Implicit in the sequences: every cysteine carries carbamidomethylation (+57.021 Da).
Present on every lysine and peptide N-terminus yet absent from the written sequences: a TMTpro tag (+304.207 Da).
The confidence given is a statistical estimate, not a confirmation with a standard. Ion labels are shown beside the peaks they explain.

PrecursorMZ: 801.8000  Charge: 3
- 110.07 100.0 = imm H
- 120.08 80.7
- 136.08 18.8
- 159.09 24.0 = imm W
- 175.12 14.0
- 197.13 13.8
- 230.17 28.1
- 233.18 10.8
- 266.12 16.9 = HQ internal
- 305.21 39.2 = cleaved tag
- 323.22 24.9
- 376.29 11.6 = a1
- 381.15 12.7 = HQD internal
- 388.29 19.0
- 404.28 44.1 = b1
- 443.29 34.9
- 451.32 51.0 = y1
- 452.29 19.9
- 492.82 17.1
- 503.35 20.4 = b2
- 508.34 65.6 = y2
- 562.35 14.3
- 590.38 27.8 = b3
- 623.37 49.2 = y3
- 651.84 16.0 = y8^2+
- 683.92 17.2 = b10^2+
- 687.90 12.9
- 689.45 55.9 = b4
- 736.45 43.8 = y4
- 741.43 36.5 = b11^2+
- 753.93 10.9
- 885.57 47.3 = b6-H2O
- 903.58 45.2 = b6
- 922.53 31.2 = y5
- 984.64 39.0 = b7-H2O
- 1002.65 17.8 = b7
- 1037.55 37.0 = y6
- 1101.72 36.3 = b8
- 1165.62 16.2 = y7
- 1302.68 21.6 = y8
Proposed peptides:
1. VVSVLTVVHQDWLN[Deamidated]GK | 99%
Monoisotopic mass: 2402.3819 Da; Matched intensity: 74%; Cleavages seen: 14 of 15; Source protein: Immunoglobulin heavy constant gamma 2 (IGHG2, P01859); Location: 181-196; Order not fixed by the main ion series: L5-T6

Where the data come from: Sample source (organism): Homo sapiens. Peptides were produced with trypsin as the protease. Instrument: Orbitrap Exploris 480 (fragmentation by HCD).